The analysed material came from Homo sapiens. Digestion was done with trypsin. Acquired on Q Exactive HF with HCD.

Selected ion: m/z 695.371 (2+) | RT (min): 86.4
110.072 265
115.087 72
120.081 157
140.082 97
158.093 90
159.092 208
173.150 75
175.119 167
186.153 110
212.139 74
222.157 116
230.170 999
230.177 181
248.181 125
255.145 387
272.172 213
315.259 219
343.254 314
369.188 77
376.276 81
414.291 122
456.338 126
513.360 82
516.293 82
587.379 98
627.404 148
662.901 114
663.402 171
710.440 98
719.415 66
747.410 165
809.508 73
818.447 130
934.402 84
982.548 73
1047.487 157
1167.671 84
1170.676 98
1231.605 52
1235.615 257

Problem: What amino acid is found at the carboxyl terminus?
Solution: It is arginine (R).

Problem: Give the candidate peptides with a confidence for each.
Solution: (tmt)-IIMC(cam)AWNPR
Confidence: 99%

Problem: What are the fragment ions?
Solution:
ion	m/z
y1 +R	175.12
y2 +P	272.17
y7	934.40
y8 +I	1047.49
b1 +(tmt)-I	343.25
b2 +I	456.34
b3 +M	587.38
b4 +C(cam)	747.41
b5 +A	818.45
y1-NH3	158.09
y2-NH3	255.15
y3-NH3	369.19
a1	315.26
a4	719.42
immonium W	159.09
cleaved tag	230.17

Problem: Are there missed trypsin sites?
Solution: None were missed.

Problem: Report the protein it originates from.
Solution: Thymidylate synthase (TYMS, P04818), residues 177 to 185.

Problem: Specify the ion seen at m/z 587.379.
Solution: Peak m/z 587.379 -> b3: the first 3 residues (IIM), charge 1+.